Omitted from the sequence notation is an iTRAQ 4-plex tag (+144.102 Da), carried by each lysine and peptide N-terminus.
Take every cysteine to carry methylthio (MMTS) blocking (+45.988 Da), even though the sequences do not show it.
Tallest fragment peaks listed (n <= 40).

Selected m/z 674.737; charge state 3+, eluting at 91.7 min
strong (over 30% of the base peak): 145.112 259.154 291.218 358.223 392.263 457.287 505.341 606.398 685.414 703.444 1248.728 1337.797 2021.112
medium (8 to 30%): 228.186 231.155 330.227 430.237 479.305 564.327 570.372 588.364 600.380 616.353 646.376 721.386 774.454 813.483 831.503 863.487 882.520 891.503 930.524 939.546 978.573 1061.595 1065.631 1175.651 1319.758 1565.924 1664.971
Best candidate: NVVLDKSFGAPTITK
Estimated confidence: 0.99
Modifications: only the fixed ones; Calculated monoisotopic mass: 2021.1886 Da; Intensity explained: 71%; Bonds covered: 14 of 14; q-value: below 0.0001; Measured neutral mass: 2021.189 Da; Order not shown by the fragments: none
Ion assignments: 231.155 [a1+], 259.154 [b1+], 291.218 [y1+], 330.227 [a2+], 358.223 [b2+], 392.263 [y2+], 457.287 [b3+], 479.305 [b6++], 505.341 [y3+], 564.327 [int. KSFG], 570.372 [b4+], 600.380 [int. VLDK], 606.398 [y4+], 616.353 [b9-NH3++], 703.444 [y5+], 774.454 [y12-H2O++], 813.483 [y7-H2O+], 831.503 [y7+], 882.520 [y14++], 978.573 [y8+], 1248.728 [b9+], 1319.758 [b10+], 1337.797 [y10+], 1565.924 [y12+], 1664.971 [y13+]

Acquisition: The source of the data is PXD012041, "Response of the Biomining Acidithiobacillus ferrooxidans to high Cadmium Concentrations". Sample from Acidithiobacillus ferrooxidans ATCC 53993. The enzyme used for digestion was trypsin. What were the spectra measured on? TripleTOF 5600.